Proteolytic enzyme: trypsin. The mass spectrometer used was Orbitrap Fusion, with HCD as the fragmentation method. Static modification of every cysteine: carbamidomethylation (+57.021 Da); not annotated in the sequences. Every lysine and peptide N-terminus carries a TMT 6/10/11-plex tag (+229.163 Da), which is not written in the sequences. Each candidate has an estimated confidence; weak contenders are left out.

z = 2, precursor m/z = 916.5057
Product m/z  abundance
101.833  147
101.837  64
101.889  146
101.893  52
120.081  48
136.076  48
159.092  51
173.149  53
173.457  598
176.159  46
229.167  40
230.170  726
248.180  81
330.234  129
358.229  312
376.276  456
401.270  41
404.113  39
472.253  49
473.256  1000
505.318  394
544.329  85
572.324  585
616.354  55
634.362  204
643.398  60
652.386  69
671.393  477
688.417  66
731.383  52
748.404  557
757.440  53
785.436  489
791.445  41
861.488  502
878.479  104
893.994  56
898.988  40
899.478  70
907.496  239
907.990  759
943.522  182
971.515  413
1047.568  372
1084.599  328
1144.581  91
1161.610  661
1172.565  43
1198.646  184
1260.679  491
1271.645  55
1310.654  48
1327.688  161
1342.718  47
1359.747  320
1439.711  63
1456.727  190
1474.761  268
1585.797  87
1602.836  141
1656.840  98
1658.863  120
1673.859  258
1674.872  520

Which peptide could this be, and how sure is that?
QDVVNWLNEEK (99%)

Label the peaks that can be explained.
b2 473.26, p-NH3 2+ 907.99, intact tag 230.17, y7 1161.61, b3 572.32, y4 748.40, y5 861.49, y8 1260.68, b5 785.44, b4 671.39, y1 376.28, b6 971.52, y2 505.32, y6 1047.57, b7 1084.60, y9 1359.75, b1 358.23, y10 1474.76, p-H2O 2+ 907.50, y3 634.36, b10 1456.73, b8 1198.65, a6 943.52, b9 1327.69, a1 330.23, y7-NH3 1144.58, a3 544.33, b10-NH3 1439.71, a4 643.40, y3-H2O 616.35, a5 757.44, y4-NH3 731.38, immonium W 159.09, b9-NH3 1310.65, y9-NH3 1342.72

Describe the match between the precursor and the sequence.
Against the calculated m/z of 916.5014, the error is +4.7 ppm.

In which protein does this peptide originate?
Serine/threonine-protein phosphatase 6 regulatory subunit 1 (PPP6R1, Q9UPN7), residues 180 to 190.